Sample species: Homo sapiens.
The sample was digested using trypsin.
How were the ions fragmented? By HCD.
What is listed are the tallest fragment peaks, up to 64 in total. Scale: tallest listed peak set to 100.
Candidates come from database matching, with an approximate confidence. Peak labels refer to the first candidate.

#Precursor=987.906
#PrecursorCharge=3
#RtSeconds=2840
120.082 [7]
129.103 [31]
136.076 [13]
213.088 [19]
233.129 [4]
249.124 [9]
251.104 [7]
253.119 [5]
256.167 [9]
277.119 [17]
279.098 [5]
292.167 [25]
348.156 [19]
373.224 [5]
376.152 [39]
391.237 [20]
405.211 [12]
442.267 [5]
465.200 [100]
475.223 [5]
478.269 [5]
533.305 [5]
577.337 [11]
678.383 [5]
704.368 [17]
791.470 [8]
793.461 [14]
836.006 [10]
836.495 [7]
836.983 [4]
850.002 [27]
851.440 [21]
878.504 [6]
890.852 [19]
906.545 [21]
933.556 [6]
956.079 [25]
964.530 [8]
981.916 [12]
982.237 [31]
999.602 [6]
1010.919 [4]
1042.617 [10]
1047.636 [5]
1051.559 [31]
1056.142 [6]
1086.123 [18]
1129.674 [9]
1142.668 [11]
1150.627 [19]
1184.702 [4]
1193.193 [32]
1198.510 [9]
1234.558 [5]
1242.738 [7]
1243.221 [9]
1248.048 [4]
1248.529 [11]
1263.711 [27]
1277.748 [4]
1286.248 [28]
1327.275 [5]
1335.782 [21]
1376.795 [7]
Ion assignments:
405.211	y4+
533.305	y5+ +K
704.368	y7+ +GN
851.440	y8+ +F
964.530	y9+ +L
1051.559	y10+ +S
1150.627	y11+ +V
1263.711	y12+ +L
1376.795	y13+ +I
1042.617	y20++
1086.123	y21++ +S
1142.668	y22++ +L
1193.193	y23++ +T
1286.248	y25++ +SV
1335.782	y26++ +V
890.852	y26+++
933.556	y27+++ +K
292.167	b2+ +YK
391.237	b3+ +V
478.269	b4+ +S
577.337	b5+ +V
678.383	b6+ +T
791.470	b7+ +L
878.504	b8+ +S
793.461	b15++
850.002	b16++ +I
906.545	b17++ +L
956.079	b18++ +V
999.602	b19++ +S
1056.142	b20++ +L
1129.674	b21++ +F
129.103	y1-H2O+
1327.275	y26-NH3++
373.224	b3-H2O+
982.237	precursor-NH3+++
120.082	imm. F
136.076	imm. Y
Likeliest peptide: YKVSVTLSGKKVTGHILVSLFGNKGNSK (very high, 99%)
Modifications: none
Molecular formula: C134H225N37O38
Calculated monoisotopic mass: 2960.6811 Da
Share of listed intensity explained: 63%
Precursor neutral mass: 2960.696 Da
Stretches of unproven order: G9-H15, G22-N23, G25-K28